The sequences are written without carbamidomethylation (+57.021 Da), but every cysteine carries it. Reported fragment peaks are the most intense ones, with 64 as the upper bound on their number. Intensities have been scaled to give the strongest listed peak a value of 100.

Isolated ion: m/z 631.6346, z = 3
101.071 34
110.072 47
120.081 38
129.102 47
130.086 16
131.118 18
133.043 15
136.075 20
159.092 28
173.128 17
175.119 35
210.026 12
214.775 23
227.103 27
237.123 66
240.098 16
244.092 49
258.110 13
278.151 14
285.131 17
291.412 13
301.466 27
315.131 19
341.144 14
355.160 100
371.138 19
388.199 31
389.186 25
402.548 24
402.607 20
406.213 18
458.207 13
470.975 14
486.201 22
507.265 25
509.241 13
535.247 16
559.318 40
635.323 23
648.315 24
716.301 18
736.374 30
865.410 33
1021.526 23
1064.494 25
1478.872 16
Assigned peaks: Q immonium (101.071), F immonium (120.081), y1 (175.119), b2-H2O (240.098), b2 (258.110), b3-H2O (371.138), y4 (507.265), y5 (635.323), b6 (716.301), y6 (736.374), y7 (865.410), y9 (1064.494)
Top candidate: EQMAQQLAQETQGFQR, probability 99%
Formula: C78H125N25O28S; Mass error: -1.4 ppm; Backbone bonds with an ion: 8 of 15; Order not fixed by the main ion series: E1-Q2, M3-Q6, A8-Q9, G13-Q15

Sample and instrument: Source organism: Sus scrofa domesticus. Protein cleavage by trypsin. Acquisition: HCD on Q Exactive HF.